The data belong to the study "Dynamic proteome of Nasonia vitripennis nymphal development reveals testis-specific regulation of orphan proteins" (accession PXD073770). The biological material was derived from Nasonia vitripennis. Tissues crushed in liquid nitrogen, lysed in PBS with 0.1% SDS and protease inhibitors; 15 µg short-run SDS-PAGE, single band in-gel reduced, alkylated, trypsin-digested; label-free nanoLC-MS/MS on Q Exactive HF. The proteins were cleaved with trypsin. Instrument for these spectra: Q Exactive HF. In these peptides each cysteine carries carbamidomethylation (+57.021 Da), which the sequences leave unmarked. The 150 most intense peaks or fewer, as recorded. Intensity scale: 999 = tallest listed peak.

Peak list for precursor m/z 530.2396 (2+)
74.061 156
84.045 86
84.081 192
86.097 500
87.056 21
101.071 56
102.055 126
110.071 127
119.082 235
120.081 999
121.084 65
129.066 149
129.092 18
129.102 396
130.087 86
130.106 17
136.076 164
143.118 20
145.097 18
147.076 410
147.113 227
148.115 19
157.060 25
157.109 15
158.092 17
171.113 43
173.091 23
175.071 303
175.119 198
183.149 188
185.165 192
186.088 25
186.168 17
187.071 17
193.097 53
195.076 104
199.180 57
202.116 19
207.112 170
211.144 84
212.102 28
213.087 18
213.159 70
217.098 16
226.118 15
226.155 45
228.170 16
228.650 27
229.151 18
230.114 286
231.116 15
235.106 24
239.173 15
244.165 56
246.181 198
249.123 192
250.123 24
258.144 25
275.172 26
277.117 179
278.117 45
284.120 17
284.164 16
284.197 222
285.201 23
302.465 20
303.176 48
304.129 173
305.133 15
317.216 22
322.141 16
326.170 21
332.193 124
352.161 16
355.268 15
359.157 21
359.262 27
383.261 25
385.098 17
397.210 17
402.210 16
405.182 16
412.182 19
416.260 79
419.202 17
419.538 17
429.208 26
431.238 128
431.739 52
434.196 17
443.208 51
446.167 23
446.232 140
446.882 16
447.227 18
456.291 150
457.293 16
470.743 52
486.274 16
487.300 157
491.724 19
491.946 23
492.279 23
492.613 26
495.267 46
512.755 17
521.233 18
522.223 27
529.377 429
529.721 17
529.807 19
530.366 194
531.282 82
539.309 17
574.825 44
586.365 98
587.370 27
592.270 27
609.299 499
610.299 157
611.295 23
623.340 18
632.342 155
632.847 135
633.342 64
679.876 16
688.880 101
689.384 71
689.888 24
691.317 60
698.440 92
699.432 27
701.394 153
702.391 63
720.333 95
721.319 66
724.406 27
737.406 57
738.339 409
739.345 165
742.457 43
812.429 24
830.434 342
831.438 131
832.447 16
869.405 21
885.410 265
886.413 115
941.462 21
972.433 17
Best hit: SSFEYNGQK
Probability: 99%
Modified residues: none
Precursor error: -2.1 ppm
Intensity explained: 42%
Residues whose order the peaks leave open: none
Assignments:
120.081	imm. F
609.299	y5
147.076	a2
738.339	y6
129.102	y1-H2O
175.071	b2
885.410	y7
147.113	y1
84.081	imm. K-NH3
304.129	b3-H2O
739.345	y6 iso1
136.076	imm. Y
610.299	y5 iso1
446.232	y4
102.055	imm. E
332.193	y3
886.413	y7 iso1
720.333	y6-H2O
130.087	y1-NH3
84.045	imm. E-H2O
721.319	y6-NH3
121.084	imm. F iso1
101.071	imm. Q
443.208	y7++
592.270	y5-NH3
275.172	y2
429.208	y4-NH3
157.060	b2-H2O
258.144	y2-NH3
87.056	imm. N
148.115	y1 iso1
521.233	precursor-H2O++
972.433	y8
130.106	y1-H2O iso1
322.141	b3
305.133	b3-H2O iso1